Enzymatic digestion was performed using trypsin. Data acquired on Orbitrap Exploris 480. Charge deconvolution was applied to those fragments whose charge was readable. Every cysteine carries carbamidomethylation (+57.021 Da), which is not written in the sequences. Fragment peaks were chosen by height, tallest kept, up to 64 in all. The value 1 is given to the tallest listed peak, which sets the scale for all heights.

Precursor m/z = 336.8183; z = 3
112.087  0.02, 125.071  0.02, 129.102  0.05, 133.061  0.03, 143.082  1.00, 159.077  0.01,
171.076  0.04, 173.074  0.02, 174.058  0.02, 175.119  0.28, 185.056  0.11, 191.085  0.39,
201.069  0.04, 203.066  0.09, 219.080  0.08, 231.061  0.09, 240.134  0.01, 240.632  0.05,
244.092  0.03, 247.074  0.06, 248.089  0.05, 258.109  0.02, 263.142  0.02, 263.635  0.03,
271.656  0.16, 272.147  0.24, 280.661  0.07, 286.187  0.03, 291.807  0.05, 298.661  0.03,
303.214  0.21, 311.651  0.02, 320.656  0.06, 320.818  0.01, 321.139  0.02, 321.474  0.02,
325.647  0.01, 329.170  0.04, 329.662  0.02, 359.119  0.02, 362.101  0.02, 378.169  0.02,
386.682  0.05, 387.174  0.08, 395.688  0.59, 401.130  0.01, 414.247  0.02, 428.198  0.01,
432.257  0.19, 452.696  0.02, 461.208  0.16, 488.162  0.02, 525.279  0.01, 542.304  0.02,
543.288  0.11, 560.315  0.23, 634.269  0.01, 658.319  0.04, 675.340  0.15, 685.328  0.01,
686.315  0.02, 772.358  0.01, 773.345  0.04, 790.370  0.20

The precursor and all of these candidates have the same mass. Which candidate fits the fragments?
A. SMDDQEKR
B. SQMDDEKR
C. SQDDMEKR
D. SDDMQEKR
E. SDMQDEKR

Chosen: A (SMDDQEKR). Count the b and y ions that match: 10 for A, 4 for B, 4 for C, 7 for D and 6 for E.

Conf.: 99%
Peaks accounted for: 112.087 is imm. R-NH3, 175.119 is y1+, 191.085 is a2+, 201.069 is b2-H2O+, 203.066 is internal-DD-CO, 219.080 is b2+, 231.061 is internal-DD, 244.092 is internal-DQ, 247.074 is internal-MD, 258.109 is internal-QE, 271.656 is y4-H2O++, 272.147 is y4-NH3++, 280.661 is y4++, 286.187 is y2-NH3+, 303.214 is y2+, 329.170 is y5-H2O++, 329.662 is y5-NH3++, 359.119 is internal-DDQ, 362.101 is internal-MDD, 386.682 is y6-H2O++, 387.174 is y6-NH3++, 395.688 is y6++, 414.247 is y3-H2O+, 432.257 is y3+, 452.696 is y7-NH3++, 461.208 is y7++, 488.162 is internal-DDQE, 542.304 is y4-H2O+, 543.288 is y4-NH3+, 560.315 is y4+, 658.319 is y5-NH3+, 675.340 is y5+, 772.358 is y6-H2O+, 773.345 is y6-NH3+, 790.370 is y6+